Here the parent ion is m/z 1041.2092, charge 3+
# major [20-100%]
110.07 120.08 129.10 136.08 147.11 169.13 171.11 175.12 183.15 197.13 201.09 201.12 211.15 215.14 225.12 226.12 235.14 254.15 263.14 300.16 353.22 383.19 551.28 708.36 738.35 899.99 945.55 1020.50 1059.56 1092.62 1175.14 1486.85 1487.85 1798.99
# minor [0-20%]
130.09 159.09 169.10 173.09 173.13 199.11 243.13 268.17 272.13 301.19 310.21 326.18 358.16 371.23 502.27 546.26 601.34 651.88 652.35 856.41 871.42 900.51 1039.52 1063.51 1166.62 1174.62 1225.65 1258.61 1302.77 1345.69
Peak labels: {"y1+": 147.11, "y10+": 945.55, "y11+": 1092.62, "y13+": 1302.77, "y13++": 651.88, "y15+": 1486.85, "y18+": 1798.99, "y18++": 899.99, "y23++": 1175.14, "b2+": 201.09, "b3+": 272.13, "y1-H2O+": 129.10, "y1-NH3+": 130.09, "y23-NH3++": 1166.62, "a2+": 173.09, "internal PVG": 254.15, "internal APV": 268.17, "internal TPSP": 383.19, "internal PVGFT": 502.27, "internal PPQLD": 551.28, "imm(F)": 120.08, "y15+ iso1": 1487.85}
Best candidate: AEAPVGFTPPQLDPNTPSPIFGGSTGGLLRK
Estimated probability: 90%
Competing matches: n/a
Modifications: none
Formula: C141H221N37O43
Calculated mass: 3120.6244 Da
Mass error: -6.0 ppm
Matched intensity: 40%
Backbone bonds with an ion: 9 of 30
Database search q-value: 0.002

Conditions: Digestion was done with trypsin. Dissociation method: HCD.